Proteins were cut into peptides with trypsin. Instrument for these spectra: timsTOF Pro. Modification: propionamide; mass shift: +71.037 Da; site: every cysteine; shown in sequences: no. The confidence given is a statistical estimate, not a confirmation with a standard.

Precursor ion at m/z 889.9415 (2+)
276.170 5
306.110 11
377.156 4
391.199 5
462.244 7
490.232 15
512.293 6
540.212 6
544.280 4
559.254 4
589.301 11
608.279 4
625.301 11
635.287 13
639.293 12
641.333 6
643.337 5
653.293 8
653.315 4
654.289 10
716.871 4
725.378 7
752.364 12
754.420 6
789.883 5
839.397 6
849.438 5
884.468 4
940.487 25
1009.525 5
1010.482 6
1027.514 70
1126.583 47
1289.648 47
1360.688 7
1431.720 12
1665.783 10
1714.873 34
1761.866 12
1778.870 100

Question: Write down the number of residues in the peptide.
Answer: It has 16 residues.

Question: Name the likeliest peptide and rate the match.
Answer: ISM[+15.9949]AAYVSGELEHVTR
Certainty: 0.99

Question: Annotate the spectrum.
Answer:
  306.110 int(SM[+15.9949]A)
  490.232 b5
  512.293 y4
  589.301 b6-64
  625.301 a6
  635.287 b6-18
  641.333 y5
  653.293 b6
  752.364 b7
  754.420 y6
  789.883 y14^2+
  839.397 b8
  940.487 y8
  1010.482 y9-17
  1027.514 y9
  1126.583 y10
  1289.648 y11
  1360.688 y12
  1431.720 y13
  1665.783 y15
  1778.870 parent

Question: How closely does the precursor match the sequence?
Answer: Using the theoretical m/z of 889.9407, one obtains an error of +0.9 ppm.